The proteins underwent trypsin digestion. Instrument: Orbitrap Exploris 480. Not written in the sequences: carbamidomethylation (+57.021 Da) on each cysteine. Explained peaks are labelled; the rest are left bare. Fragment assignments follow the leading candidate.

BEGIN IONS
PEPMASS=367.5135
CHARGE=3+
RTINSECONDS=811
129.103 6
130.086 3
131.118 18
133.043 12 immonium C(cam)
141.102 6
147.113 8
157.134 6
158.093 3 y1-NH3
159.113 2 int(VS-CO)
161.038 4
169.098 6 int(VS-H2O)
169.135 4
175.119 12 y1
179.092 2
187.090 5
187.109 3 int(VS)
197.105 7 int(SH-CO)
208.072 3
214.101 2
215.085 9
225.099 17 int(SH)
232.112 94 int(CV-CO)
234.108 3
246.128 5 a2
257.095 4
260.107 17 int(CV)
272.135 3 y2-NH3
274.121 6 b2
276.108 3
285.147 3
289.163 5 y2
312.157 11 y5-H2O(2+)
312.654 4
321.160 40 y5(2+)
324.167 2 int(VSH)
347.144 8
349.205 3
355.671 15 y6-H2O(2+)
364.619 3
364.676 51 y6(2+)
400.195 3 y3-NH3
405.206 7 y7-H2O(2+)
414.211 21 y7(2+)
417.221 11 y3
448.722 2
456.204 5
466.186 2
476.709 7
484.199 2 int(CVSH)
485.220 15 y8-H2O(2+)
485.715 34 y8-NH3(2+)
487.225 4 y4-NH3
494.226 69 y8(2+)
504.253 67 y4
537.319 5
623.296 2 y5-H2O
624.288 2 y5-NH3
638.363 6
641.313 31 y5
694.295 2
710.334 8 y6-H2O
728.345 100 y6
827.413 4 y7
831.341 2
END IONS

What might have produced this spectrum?
ICVSHSQNR (almost certain)

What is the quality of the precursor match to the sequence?
Calculated m/z 367.5137 implies an error of -0.5 ppm.